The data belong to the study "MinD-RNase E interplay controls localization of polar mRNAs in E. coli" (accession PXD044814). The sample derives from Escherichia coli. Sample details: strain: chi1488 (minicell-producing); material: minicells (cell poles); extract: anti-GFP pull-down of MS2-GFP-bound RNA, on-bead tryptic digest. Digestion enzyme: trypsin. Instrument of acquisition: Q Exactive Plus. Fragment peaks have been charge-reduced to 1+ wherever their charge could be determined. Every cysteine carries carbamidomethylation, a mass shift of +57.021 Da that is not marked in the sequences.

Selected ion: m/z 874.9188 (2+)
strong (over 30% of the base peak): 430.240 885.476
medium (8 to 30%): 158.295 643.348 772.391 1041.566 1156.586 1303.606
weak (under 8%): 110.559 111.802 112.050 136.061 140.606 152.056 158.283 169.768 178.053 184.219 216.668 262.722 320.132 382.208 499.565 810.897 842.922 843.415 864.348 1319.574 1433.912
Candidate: AGLGM[Oxidation]M[Oxidation]DGVLENVPSAR
ID confidence: 0.99
Other candidates: none found
PTMs: oxidation on M5 and oxidation on M6; Elemental formula: C71H121N21O26S2; Precursor error: -0.1 ppm; Intensity explained: 76%; Bond coverage: 8 of 16; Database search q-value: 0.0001; From protein: Uracil phosphoribosyltransferase (upp, P0A8F2); Residues: 79-95; Species: Escherichia coli; Observed mass: 1747.823 Da; Stretches of unproven order: A1-G2, L3-M5, G8-V9, N12-V13, P14-R17
Fragment ions:
| m/z | ion |
|---|---|
| 382.208 | b5-CH4SO |
| 430.240 | y4 |
| 643.348 | y6 |
| 772.391 | y7 |
| 810.897 | y15 2+ |
| 864.348 | b9 |
| 885.476 | y8 |
| 1041.566 | y10 |
| 1156.586 | y11 |
| 1303.606 | y12 |
| 1319.574 | b13 |